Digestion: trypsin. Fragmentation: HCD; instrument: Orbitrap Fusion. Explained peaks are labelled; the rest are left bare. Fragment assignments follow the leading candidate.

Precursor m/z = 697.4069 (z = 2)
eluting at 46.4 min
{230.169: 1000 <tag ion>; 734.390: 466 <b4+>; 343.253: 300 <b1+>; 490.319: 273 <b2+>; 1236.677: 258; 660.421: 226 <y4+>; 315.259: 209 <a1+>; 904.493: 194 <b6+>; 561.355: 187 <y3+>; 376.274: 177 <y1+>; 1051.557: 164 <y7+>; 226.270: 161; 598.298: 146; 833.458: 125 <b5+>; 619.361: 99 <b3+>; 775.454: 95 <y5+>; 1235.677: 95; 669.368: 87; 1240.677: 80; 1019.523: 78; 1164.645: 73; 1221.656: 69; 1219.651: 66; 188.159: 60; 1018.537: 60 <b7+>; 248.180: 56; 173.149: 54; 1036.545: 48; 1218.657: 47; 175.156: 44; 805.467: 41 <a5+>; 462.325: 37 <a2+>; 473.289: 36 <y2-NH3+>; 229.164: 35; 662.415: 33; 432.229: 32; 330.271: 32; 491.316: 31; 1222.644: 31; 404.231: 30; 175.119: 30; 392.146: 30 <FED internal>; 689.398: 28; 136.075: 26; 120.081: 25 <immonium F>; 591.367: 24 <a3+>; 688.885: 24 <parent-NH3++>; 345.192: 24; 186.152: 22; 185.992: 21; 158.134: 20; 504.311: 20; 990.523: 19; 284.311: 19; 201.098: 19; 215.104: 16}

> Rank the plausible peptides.
[TMT6plex]-LFEDVANK[TMT6plex]
How sure: 99%

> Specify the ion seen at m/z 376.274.
At m/z 376.274: y1+, corresponding to the last residue (K), charge 1+.

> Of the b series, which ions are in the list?
b1, b2, b3, b4, b5, b6 and b7.

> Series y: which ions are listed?
y1, y3, y4, y5 and y7.